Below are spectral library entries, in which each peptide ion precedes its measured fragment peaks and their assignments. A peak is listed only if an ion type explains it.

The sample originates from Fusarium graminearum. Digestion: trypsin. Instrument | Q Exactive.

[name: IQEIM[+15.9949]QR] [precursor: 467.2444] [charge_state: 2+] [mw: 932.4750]
|mz|rel. int.|Ion|
|:-:|:-:|:-:|
|84.045|3|E-H2O immonium|
|86.097|100|L/I immonium|
|101.072|3|Q immonium|
|175.120|6|y1|
|225.124|7|b2-NH3|
|242.151|10|b2|
|258.109|2|int. QE|
|282.153|2|y4^2+|
|286.152|4|y2-NH3|
|303.178|5|y2|
|354.169|2|b3-NH3|
|386.216|3|y3-CH4SO|
|401.698|14|y6-H2O^2+|
|433.190|2|y3-NH3|
|450.215|8|y3|
|499.301|9|y4-CH4SO|
|563.298|7|y4|
|628.343|29|y5-CH4SO|
|674.334|2|y5-H2O|
|692.342|20|y5|
|756.402|7|y6-CH4SO|
|803.374|4|y6-NH3|
|820.405|4|y6|
END
Match probability: 0.99

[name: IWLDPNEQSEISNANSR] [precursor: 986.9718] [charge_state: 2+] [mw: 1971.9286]
|mz|rel. int.|Ion|
|:-:|:-:|:-:|
|159.092|11|W immonium|
|175.119|3|y1|
|212.104|11|int. PN|
|262.152|3|y2|
|272.176|35|a2|
|300.171|65|b2|
|341.146|11|int. PNE|
|376.195|5|y3|
|413.254|5|b3|
|415.198|11|int. WLD|
|447.233|7|y4|
|456.174|4|int. DPNE|
|469.207|7|int. PNEQ|
|528.285|6|b4|
|561.274|8|y5|
|648.308|32|y6|
|685.283|3|int. PNEQSE|
|714.338|4|y13-H2O^2+|
|714.827|9|y13-NH3^2+|
|723.337|21|y13^2+|
|761.392|20|y7|
|890.432|12|y8|
|977.467|33|y9|
|1087.514|4|y10-H2O|
|1088.502|6|y10-NH3|
|1105.528|21|y10|
|1216.560|4|y11-H2O|
|1234.569|13|y11|
|1348.609|9|y12|
|1427.649|4|y13-H2O|
|1428.639|11|y13-NH3|
|1445.667|100|y13|
|1543.679|3|y14-NH3|
|1560.698|28|y14|
|1673.783|19|y15|
END
Match probability: 0.99